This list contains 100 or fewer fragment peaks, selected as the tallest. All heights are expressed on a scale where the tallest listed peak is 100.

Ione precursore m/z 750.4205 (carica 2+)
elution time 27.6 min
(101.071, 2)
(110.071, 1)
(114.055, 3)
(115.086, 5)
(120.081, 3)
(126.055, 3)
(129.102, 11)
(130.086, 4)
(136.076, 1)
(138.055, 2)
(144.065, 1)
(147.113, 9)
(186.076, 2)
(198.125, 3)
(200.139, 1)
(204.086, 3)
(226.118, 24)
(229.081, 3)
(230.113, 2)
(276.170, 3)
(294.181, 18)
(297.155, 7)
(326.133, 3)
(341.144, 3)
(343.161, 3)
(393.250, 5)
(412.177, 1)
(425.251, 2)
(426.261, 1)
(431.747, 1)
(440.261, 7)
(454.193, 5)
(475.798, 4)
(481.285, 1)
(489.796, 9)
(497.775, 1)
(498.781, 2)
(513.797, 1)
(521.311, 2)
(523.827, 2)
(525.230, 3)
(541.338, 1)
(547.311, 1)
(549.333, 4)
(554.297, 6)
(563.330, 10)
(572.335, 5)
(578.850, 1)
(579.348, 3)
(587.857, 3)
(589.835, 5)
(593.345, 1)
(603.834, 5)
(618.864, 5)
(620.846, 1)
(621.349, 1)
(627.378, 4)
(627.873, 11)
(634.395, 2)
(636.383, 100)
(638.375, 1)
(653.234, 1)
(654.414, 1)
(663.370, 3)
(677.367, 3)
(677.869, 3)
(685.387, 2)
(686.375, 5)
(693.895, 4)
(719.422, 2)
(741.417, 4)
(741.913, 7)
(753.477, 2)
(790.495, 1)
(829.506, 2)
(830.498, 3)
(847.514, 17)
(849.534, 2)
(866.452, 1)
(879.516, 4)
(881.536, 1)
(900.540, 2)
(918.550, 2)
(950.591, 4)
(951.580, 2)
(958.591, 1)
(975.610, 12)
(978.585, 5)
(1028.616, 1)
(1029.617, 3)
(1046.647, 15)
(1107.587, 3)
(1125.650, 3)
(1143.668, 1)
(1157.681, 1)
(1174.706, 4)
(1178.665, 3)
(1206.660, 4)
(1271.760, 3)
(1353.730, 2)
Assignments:
101.071,immonium Q
114.055,b1+
120.081,immonium F
129.102,y1-H2O+
130.086,y1-NH3+
147.113,y1+
198.125,int(PQ-CO)
200.139,int(AK)
226.118,int(PQ)
229.081,b2+
276.170,y2-H2O+
294.181,y2+
297.155,int(PQA)
326.133,b3+
341.144,int(DPQ)
393.250,y3+
425.251,int(PQAK)
454.193,b4+
521.311,y4+
523.827,y9++
525.230,b5+
554.297,b10++
579.348,y10-NH3++
587.857,y10++
603.834,b11++
627.873,y11-NH3++
634.395,y5+
636.383,y11++
638.375,int(PQAKGR)
677.367,b12++
677.869,b12++ isotope
685.387,y12-NH3++
693.895,y12++
741.417,precursor-H2O++
741.913,precursor-NH3++
790.495,y6+
847.514,y7+
866.452,b8+
958.591,y8-NH3+
975.610,y8+
1029.617,y9-NH3+
1046.647,y9+
1107.587,b10+
1157.681,y10-NH3+
1174.706,y10+
1178.665,a11+
1206.660,b11+
1271.760,y11+
1353.730,b12+
Peptide candidates:
#1 (ac)-ADPQAKGRLQVFK - 99%
Modified residues: acetylation on the N-terminus
Molecular formula: C67H110N20O19
Error: +0.6 ppm
Bond coverage: 12 of 12
Species: Diaphorina citri
Residues whose order the peaks leave open: none

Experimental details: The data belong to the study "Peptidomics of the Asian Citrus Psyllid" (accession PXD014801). This one is from Diaphorina citri. Sample preparation did not include digestion with a protease. The spectra were recorded on Orbitrap Fusion Lumos.